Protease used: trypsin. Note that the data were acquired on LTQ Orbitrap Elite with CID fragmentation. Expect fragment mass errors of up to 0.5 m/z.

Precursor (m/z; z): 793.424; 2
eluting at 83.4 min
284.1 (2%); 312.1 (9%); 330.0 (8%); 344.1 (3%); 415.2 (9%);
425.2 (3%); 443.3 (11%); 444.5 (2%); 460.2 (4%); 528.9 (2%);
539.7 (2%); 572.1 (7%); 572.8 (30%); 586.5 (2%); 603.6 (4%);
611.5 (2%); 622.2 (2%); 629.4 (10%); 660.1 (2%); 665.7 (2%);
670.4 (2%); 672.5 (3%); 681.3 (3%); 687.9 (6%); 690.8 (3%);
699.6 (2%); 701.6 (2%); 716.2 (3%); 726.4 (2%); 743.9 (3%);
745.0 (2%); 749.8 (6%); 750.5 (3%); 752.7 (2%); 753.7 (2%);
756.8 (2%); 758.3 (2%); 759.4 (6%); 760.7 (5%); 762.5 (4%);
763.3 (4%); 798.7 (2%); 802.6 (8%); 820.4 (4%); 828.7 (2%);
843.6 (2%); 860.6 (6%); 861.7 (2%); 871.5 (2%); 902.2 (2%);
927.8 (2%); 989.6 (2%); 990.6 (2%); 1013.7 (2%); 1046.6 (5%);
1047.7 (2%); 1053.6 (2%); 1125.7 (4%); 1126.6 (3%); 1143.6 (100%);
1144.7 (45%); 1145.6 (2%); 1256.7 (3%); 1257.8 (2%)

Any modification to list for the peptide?
The answer is no.

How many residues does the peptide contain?
The peptide has 15 residues.

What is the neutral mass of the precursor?
The calculation (m/z − 1.00728) × 2 returns 1584.833 Da.

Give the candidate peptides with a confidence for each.
VTEIPGETSVLDAVR - secure

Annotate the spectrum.
312.1,b3-18
415.2,a4
425.2,b4-18
443.3,b4
444.5,b4 13C
460.2,y4
572.8,y11(2+)
672.5,y6
726.4,b7
743.9,y14(2+)
759.4,y7
860.6,y8
861.7,y8 13C
989.6,y9
990.6,y9 13C
1046.6,y10
1047.7,y10 13C
1125.7,y11-18
1143.6,y11
1144.7,y11 13C
1256.7,y12
1257.8,y12 13C

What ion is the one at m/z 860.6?
That's y8 at m/z 860.6, in other words the last 8 residues (TSVLDAVR), charge 1+.

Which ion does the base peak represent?
The ion observed at m/z 1143.6 is y11. It represents the last 11 residues (PGETSVLDAVR), charge 1+.

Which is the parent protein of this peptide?
CBS domain-containing protein (LOC123188025, A0A3B6AV40, Triticum aestivum), residues 54 to 68; it is shared, with other genes numbering 3.